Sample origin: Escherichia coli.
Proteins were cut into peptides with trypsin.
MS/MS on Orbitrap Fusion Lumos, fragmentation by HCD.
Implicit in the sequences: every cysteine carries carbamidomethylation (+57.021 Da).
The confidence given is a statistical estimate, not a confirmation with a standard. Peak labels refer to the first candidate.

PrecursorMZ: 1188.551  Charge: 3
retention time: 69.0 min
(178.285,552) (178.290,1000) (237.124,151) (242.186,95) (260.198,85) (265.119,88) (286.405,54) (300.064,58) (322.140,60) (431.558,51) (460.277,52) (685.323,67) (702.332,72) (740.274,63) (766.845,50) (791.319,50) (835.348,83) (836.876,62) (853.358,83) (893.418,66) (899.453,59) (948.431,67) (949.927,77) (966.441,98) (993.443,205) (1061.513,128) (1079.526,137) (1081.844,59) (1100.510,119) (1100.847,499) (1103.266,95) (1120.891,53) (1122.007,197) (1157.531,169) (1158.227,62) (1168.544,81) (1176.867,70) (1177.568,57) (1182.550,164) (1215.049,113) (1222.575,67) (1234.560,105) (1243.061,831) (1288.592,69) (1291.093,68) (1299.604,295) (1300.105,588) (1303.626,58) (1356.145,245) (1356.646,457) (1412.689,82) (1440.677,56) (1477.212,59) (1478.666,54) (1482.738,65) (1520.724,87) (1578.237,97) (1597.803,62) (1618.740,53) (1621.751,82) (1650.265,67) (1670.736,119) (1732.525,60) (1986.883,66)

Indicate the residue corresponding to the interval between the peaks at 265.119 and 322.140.
The observed gap, 57.021, agrees with the residue mass of glycine (G), 57.021.

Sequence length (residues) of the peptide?
It contains 33 residues.

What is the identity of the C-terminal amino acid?
Lysine, i.e. K.

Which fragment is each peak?
a2 237.12
y2-H2O 242.19
y2 260.20
b2 265.12
b3 322.14
y4 460.28
y11 2+ 685.32
b7 740.27
b8-H2O 835.35
b8 853.36
y7 899.45
b9-H2O 948.43
y16 2+ 949.93
b9 966.44
y17 2+ 993.44
b10-H2O 1061.51
b10 1079.53
y31 3+ 1100.51
y20 2+ 1122.01
y21 2+ 1157.53
precursor-H2O 3+ 1182.55
y10 1222.58
y23 2+ 1243.06
y24-NH3 2+ 1291.09
y24 2+ 1299.60
y24 2+ isotope 1300.11
b13-H2O 1303.63
y25 2+ 1356.15
y25 2+ isotope 1356.65
y26 2+ 1412.69
y27 2+ 1477.21
y28 2+ 1520.72
y29 2+ 1578.24
y30 2+ 1621.75
y31 2+ 1650.27
y14 1670.74

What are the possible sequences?
TYGSN[Deamidated]SELLLGNAGTVSDLGEDFGHEFYEAELK
Confidence: confident, 98%